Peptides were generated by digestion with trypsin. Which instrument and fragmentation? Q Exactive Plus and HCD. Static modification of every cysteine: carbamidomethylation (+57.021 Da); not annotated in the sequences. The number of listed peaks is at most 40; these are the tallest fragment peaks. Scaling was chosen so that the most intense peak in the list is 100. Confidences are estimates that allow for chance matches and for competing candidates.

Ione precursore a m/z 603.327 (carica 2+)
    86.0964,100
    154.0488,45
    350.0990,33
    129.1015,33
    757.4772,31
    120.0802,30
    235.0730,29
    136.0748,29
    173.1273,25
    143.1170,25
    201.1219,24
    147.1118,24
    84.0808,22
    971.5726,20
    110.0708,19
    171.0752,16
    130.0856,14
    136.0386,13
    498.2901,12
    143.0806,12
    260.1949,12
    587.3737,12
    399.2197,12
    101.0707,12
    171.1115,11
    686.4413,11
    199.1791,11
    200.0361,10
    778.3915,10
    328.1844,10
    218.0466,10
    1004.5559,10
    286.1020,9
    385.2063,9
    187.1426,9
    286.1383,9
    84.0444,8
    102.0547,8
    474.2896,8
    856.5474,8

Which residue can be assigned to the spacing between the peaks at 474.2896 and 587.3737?
The residue mass of leucine or isoleucine (L/I) is 113.0841, which matches the gap of 113.0841.

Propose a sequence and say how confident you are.
* SM(+15.99)DVAVLDVIK - very strong, 99%

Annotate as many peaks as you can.
84.0808 imm(K-NH3), 86.0964 imm(L/I), 129.1015 y1-H2O, 130.0856 y1-NH3, 147.1118 y1, 171.0752 b2-CH4SO, 235.0730 b2, 260.1949 y2, 286.1020 b3-CH4SO, 286.1383 DVA internal, 328.1844 VLD internal, 350.0990 b3, 385.2063 DVAV internal, 399.2197 AVLD internal, 474.2896 y4, 587.3737 y5, 686.4413 y6, 757.4772 y7, 856.5474 y8, 971.5726 y9

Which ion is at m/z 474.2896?
mz=474.2896; ion=y4; description=the last 4 residues (DVIK), charge 1+

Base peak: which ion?
That peak, m/z 86.0964, is imm(L/I): the immonium ion of leucine or isoleucine.

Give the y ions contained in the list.
y1, y2, y4, y5, y6, y7, y8 and y9.